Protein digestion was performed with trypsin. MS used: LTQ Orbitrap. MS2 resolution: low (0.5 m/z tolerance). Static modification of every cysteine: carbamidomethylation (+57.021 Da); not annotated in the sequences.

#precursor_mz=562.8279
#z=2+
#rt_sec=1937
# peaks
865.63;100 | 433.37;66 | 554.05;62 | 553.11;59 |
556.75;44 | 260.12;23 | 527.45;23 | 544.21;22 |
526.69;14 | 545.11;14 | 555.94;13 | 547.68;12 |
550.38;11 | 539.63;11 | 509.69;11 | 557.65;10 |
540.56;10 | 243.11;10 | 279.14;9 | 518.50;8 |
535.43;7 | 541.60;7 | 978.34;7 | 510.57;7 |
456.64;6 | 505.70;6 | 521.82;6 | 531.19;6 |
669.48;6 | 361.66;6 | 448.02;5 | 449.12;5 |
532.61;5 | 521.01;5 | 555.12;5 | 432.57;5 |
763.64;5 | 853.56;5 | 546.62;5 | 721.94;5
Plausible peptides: {"VCPQALPVIK": "95%"}
Modified residues: only the fixed ones; Chemical formula: C51H89N13O13S; Monoisotopic mass: 1123.6424 Da; Error: -1.0 ppm; Intensity explained: 41%; Precursor neutral mass: 1123.641 Da
Ion assignments: 865.63 = y8 | 433.37 = y8^2+ | 554.05 = parent-H2O^2+ | 260.12 = b2 or y2 | 243.11 = y2-NH3 or b2-NH3 | 669.48 = b6